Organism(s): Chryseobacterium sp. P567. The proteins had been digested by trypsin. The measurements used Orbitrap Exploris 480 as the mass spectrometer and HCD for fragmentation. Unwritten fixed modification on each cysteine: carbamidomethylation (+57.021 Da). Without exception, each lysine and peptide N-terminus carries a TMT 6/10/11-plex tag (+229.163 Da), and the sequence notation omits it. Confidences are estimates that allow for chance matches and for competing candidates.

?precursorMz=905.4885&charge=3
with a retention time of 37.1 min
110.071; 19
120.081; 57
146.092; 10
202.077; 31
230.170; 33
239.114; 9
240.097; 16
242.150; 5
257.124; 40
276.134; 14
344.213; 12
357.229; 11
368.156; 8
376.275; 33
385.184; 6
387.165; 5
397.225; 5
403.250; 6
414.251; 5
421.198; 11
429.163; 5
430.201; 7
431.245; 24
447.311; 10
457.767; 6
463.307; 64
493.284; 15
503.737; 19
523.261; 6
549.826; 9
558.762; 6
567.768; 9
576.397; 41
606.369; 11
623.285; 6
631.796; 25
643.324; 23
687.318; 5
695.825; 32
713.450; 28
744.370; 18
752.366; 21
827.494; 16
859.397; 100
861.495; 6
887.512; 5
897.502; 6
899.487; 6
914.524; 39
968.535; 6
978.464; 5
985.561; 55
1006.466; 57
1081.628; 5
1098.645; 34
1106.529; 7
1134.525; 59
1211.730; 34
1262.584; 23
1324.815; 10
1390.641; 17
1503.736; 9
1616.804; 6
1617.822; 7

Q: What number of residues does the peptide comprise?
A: Length: 20 residues.

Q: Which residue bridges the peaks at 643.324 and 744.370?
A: Gap of 101.046 observed, consistent with residue mass 101.048 for threonine (T).

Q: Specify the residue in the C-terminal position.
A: K, that is, lysine.

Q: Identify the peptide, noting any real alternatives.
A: NSPDTDFQQQILIASNHLSK, probability 0.99

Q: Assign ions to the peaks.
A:
ion	m/z
y(1)	376.275
y(2)	463.307
y(3)	576.397
y(4)	713.450
y(4)++	357.229
y(5)	827.494
y(5)++	414.251
y(6)	914.524
y(6)++	457.767
y(7)	985.561
y(7)++	493.284
y(8)	1098.645
y(8)++	549.826
y(9)	1211.730
y(9)++	606.369
y(10)	1324.815
b(1)	344.213
b(2)	431.245
b(4)	643.324
b(5)	744.370
b(6)	859.397
b(7)	1006.466
b(8)	1134.525
b(9)	1262.584
b(10)	1390.641
b(11)	1503.736
b(12)	1616.804
y(6)-NH3	897.502
y(7)-NH3	968.535
y(8)-NH3	1081.628
a(2)	403.250
a(8)	1106.529
precursor-H2O+++	899.487
int(QI)	242.150
int(QQ)	257.124
int(FQ)	276.134
int(QQQ)	385.184
int(PDTD)	429.163
imm H	110.071
imm F	120.081
intact tag	230.170